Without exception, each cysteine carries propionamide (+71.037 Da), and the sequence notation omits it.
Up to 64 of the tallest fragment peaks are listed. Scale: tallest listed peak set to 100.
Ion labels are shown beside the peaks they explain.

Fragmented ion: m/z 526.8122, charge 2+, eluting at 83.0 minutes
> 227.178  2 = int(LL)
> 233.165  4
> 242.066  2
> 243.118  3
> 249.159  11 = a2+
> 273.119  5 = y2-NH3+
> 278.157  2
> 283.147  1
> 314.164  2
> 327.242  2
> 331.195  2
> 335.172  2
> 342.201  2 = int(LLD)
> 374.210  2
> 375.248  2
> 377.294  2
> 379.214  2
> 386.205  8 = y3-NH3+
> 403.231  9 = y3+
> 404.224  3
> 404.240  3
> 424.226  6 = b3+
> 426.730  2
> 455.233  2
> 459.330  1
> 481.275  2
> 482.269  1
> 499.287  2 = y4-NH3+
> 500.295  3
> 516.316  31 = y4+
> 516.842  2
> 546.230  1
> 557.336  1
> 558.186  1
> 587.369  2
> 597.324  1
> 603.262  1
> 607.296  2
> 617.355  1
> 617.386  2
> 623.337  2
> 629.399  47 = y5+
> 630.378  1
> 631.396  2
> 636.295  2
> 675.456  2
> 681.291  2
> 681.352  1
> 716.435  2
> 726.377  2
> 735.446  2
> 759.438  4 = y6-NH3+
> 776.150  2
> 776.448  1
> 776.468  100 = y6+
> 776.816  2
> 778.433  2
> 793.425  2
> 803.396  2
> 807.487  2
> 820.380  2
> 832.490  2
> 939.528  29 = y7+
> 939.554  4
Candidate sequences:
1. IYFLLLDR | 99%
PTMs: none
Molecular formula: C52H81N11O12
Theoretical neutral mass: 1051.6066 Da
Error: +3.1 ppm
Share of listed intensity explained: 73%
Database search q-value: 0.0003
From protein: Serine/threonine-protein kinase BRSK2 (BRSK2, Q8IWQ3)
Protein positions: 333-340
Peptide ends: one end was not made by the enzyme

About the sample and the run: Species sampled: Homo sapiens. Conditions of this sample: material: cerebral cortex; clinical group: chronic traumatic encephalopathy; extract: sarkosyl-insoluble fraction. Protease: trypsin. The measurements were made on timsTOF Pro.